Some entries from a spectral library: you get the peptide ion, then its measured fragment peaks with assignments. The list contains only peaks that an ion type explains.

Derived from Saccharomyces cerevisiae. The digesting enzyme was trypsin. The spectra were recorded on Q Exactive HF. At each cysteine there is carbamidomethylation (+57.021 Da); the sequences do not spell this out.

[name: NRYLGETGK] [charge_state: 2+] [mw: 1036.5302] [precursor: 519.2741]
n	m/e	abundance	Annotation
1	147.113	18	y1
2	159.076	2	internal TG
3	186.124	9	y2-H2O
4	204.134	18	y2
5	254.125	4	b2-NH3
6	271.153	3	b2
7	305.183	23	y3
8	491.246	10	y5
9	547.298	10	b4
10	604.325	16	b5
11	733.364	49	b6
12	816.406	4	b7-H2O
13	834.407	5	b7
14	891.431	25	b8
15	1037.544	100	precursor
Certainty: almost certain

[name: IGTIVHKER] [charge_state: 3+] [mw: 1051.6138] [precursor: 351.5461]
n	m/e	abundance	Annotation
1	74.061	3	imm(T)
2	84.082	5	imm(K-NH3)
3	86.097	100	imm(L/I)
4	110.072	11	imm(H)
5	143.118	4	a2
6	159.077	3	internal GT
7	171.113	3	b2
8	175.119	16	y1
9	187.144	8	internal TI-CO
10	215.139	2	internal TI
11	237.135	2	internal VH
12	254.150	19	b3-H2O
13	266.162	2	internal HK
14	272.163	5	b3
15	304.162	4	y2
16	334.696	2	y5++
17	432.258	18	y3
18	552.288	2	y4-NH3
19	569.316	60	y4
20	668.386	38	y5
21	781.463	7	y6
Certainty: almost certain

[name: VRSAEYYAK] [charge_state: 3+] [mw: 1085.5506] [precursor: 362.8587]
n	m/e	abundance	Annotation
1	84.045	10	imm(E-H2O)
2	84.082	29	imm(K-NH3)
3	102.055	12	imm(E)
4	129.103	48	y1-H2O
5	130.087	21	y1-NH3
6	136.076	100	imm(Y)
7	147.113	37	y1
8	200.140	4	y2-H2O
9	201.124	3	y2-NH3
10	218.151	18	y2
11	239.150	8	b2-NH3
12	299.141	4	internal YY-CO
13	315.216	3	a3
14	327.134	3	internal YY
15	343.211	13	b3
16	381.214	12	y3
17	386.253	10	a4
18	414.248	13	b4
19	515.292	8	a5
20	543.293	15	b5
21	544.279	6	y4
Certainty: almost certain